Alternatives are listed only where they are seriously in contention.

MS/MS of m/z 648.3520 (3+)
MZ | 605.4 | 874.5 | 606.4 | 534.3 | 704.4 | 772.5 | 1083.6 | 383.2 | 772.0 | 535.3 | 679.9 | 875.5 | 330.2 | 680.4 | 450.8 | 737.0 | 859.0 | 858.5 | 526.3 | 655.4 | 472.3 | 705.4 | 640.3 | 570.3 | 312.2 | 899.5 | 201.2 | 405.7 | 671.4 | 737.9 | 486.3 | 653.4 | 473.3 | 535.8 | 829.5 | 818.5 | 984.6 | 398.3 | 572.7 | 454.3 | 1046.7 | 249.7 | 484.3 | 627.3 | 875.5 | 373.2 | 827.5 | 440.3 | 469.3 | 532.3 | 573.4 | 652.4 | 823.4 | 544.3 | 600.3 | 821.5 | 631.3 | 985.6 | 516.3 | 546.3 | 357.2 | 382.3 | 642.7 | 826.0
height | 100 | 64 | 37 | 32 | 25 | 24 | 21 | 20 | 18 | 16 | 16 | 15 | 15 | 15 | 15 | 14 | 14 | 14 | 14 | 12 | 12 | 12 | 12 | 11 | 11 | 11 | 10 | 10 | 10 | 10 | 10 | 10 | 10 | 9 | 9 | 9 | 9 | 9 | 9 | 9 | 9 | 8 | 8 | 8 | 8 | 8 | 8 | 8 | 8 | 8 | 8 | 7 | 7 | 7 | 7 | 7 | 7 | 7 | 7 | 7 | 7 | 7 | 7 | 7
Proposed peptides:
- EVTAALENAAVGLVAGGK(cm)SK	very weak, 35%
Measured neutral mass: 1942.034 Da
Peak annotations:
534.3 → y5
605.4 → y6
704.4 → y7
874.5 → y9
679.9 → y14²⁺
772.0 → y16²⁺
572.7 → y18³⁺
330.2 → b3
472.3 → b5
899.5 → b9
516.3 → y5-H2O
312.2 → b3-H2O
383.2 → b4-H2O
454.3 → b5-H2O
526.3 → b11-H2O²⁺
201.2 → a2
373.2 → a4
642.7 → parent-H2O³⁺
606.4 → y6 13C
875.5 → y9 13C

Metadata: Species: Saccharomyces cerevisiae. Conditions of this sample: strain: BY4741; material: isolated vacuoles; genotype: vps35 deletion; time: stationary phase. Enzyme: trypsin. The fragment scans are low resolution (about ±0.5 m/z).